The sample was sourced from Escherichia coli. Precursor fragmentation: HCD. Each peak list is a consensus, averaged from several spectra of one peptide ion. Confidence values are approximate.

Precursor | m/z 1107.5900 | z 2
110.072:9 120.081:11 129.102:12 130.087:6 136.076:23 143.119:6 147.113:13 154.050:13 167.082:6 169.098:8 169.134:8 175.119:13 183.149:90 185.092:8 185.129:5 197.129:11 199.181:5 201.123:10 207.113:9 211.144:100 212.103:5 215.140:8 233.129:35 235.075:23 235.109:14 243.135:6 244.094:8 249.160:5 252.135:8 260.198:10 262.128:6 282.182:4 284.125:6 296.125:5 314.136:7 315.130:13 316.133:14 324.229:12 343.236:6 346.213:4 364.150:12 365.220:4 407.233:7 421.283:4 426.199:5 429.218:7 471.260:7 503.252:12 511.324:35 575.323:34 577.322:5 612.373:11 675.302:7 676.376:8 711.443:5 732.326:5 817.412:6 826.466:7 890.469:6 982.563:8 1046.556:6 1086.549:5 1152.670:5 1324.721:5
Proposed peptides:
* PIIPYIEGDGIGVDVTPAM[+15.9949]LK, almost certain
Mods: oxidation on M19 | Chemical formula: C101H164N22O31S | Bond coverage: 11 of 20 | Source protein: Isocitrate dehydrogenase [NADP] (icd, P08200) | Residues: 27-47 | Residues the ladder does not order: P1-I2, Y5-E7, G8-I11, G12-V13, D14-V15, P17-A18
Fragment assignments: 129.102 [y1-H2O] | 130.087 [y1-NH3] | 136.076 [immonium Y] | 147.113 [y1] | 169.098 [internal-PA] | 183.149 [a2] | 201.123 [internal-VT] | 211.144 [b2] | 215.140 [internal-IE-CO] | 243.135 [internal-IE] | 260.198 [y2] | 316.133 [internal-PAM[+15.9949]] | 324.229 [b3] | 343.236 [y3-CH4SO] | 407.233 [y3] | 421.283 [b4] | 429.218 [internal-PAM[+15.9949]L] | 503.252 [internal-PYIE] | 511.324 [y5-CH4SO] | 575.323 [y5] | 612.373 [y6-CH4SO] | 675.302 [internal-PYIEGD] | 676.376 [y6] | 711.443 [y7-CH4SO] | 826.466 [b7] | 890.469 [y8] | 982.563 [y10-CH4SO] | 1046.556 [y10] | 1152.670 [y12-CH4SO] | 1324.721 [b13]